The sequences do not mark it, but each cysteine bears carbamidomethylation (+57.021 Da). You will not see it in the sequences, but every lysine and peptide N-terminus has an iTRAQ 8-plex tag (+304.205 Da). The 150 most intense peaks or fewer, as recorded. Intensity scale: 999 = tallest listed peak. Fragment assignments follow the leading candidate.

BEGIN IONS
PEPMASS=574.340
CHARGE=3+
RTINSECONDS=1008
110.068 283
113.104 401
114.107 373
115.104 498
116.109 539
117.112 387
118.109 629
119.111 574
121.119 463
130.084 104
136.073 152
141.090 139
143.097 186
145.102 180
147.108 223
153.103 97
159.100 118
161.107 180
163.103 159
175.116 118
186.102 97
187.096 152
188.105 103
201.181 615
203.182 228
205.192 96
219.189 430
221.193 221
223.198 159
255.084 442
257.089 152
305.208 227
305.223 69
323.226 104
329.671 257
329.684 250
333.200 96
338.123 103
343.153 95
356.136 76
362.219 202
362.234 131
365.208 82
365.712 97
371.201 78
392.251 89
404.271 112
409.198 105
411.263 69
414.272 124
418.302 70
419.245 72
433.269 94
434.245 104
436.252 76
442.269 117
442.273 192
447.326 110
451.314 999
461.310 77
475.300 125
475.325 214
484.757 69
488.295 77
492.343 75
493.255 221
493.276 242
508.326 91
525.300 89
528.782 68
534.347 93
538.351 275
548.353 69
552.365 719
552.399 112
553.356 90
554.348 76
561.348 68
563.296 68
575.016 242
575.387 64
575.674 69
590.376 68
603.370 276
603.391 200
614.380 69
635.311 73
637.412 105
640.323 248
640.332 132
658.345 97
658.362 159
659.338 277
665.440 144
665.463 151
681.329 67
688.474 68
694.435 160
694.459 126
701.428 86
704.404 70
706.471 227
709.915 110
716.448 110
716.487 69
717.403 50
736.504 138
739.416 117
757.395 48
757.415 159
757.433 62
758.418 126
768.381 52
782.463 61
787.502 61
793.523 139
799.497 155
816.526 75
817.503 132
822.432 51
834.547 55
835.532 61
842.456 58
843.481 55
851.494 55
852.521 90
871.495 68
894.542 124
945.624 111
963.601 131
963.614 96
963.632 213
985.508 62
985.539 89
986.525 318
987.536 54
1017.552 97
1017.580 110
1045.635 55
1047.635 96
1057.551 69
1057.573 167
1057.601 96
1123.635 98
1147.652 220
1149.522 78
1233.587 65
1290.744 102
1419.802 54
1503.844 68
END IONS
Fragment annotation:
- 110.068: immonium H
- 113.104: reporter
- 114.107: reporter
- 115.104: reporter
- 116.109: reporter
- 117.112: reporter
- 118.109: reporter
- 119.111: reporter
- 121.119: reporter
- 329.671: b3²⁺
- 414.272: a1
- 442.273: b1
- 451.314: y1
- 493.276: b6²⁺
- 525.300: b2-H2O
- 528.782: b7²⁺
- 534.347: y2-H2O
- 552.365: y2
- 640.332: b3-H2O
- 658.345: b3
- 665.440: y3
- 739.416: b4-H2O
- 757.415: b4
- 758.418: b4 iso1
- 985.539: b6
- 1045.635: y7-H2O
Candidate peptides:
  HTDVLDAITK (confidence 0.99)
Modified residues: only the fixed ones; Molecular formula: C62[13C]14H129N19[15N]2O23; Monoisotopic mass: 1719.9981 Da; Matched intensity: 33%; Measured neutral mass: 1719.998 Da

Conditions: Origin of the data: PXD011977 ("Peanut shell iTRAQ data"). Material from Arachis hypogaea was analysed. Sample details: run type: fraction series; material: shell; extract: high-pH reversed-phase peptide fraction; itraq channels: mixed treatment conditions. Protein cleavage by trypsin. MS used: TripleTOF 5600.